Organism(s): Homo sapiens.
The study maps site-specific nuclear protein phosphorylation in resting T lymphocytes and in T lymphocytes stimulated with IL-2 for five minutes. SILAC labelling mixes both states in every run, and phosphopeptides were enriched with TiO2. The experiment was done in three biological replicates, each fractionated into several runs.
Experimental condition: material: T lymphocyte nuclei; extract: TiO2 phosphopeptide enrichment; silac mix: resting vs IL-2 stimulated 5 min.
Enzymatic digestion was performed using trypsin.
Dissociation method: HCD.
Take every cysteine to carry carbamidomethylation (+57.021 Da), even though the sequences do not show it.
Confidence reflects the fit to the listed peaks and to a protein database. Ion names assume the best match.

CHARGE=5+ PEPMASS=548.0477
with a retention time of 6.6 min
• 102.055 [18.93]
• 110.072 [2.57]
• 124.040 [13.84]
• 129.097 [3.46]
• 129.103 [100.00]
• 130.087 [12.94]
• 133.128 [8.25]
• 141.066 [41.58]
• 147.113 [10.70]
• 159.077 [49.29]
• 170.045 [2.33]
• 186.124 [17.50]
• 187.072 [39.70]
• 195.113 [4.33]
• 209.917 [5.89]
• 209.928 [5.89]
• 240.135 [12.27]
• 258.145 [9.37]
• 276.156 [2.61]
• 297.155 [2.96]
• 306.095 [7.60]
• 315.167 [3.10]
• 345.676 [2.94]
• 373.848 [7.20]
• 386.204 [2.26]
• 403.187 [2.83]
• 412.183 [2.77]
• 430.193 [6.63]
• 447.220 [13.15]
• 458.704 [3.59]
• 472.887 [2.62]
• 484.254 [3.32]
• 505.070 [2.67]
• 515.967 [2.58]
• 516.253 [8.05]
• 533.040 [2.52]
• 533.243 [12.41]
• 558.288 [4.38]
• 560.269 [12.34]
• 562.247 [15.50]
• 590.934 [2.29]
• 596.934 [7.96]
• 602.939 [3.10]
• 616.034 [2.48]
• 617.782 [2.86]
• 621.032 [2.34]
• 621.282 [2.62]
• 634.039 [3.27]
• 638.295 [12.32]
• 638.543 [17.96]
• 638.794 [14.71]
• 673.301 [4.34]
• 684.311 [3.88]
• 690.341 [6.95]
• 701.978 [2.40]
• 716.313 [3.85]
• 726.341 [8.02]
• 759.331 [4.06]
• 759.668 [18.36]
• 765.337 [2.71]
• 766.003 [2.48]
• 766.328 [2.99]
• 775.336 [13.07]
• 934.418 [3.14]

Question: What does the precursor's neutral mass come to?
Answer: Take the m/z, subtract 1.00728, multiply what remains by 5, and you get 2735.202 Da.

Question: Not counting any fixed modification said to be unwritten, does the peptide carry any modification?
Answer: Yes. Present: deamidation on N21.

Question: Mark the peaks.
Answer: 102.06 is immonium E, 129.10 is y1-H2O, 130.09 is y1-NH3, 147.11 is y1, 159.08 is a2, 187.07 is b2, 258.15 is y2-H2O, 276.16 is y2, 297.16 is GKE-H2O internal, 315.17 is GKE internal, 345.68 is y6²⁺, 373.85 is y10³⁺, 386.20 is EAGK internal, 403.19 is y7²⁺, 430.19 is y4-NH3, 447.22 is y4, 458.70 is y8-H2O²⁺, 560.27 is y10²⁺, 562.25 is y5, 602.94 is y16³⁺, 617.78 is y11²⁺, 673.30 is y12-H2O²⁺, 690.34 is y6, 765.34 is y20³⁺, 766.33 is y14-H2O²⁺, 775.34 is y14²⁺, 934.42 is y8

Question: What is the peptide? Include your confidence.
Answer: GEAGKEDKDEKGEEDGKEDKN[+0.9840]GNEK
How sure: probable
Not ruled out: none in contention

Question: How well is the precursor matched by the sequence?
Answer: The calculated m/z is 548.0474, so the error is +0.6 ppm.

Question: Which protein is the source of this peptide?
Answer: High mobility group nucleosome-binding domain-containing protein 5 (HMGN5, P82970), residues 142 to 166.

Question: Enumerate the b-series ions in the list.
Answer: b2.